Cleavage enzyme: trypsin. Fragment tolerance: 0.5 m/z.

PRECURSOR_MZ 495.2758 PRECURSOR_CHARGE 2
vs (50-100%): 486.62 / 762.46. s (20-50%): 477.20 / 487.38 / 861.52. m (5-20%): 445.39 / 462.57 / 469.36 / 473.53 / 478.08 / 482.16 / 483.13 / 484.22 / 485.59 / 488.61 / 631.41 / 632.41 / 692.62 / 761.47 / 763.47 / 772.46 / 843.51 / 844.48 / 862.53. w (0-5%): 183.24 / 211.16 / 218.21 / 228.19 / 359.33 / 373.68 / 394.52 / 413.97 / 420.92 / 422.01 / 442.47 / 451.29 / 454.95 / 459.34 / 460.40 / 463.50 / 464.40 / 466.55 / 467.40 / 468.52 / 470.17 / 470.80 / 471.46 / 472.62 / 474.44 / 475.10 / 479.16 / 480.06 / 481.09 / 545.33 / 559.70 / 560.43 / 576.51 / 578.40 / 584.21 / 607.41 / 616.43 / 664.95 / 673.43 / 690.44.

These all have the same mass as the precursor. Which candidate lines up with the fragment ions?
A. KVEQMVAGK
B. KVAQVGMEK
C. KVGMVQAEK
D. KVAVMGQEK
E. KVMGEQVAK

E, which is KVMGEQVAK. b and y ions that find a matching peak: 7 for A, 6 for B, 6 for C, 5 for D and 12 for E.

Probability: 0.99
Assignments: 218.21 y2, 445.39 y4, 631.41 y6, 762.46 y7, 861.52 y8, 228.19 b2, 359.33 b3, 545.33 b5, 673.43 b6, 772.46 b7, 843.51 b8, 211.16 b2-NH3, 486.62 precursor-H2O 2+, 632.41 y6 13C, 763.47 y7 13C, 862.53 y8 13C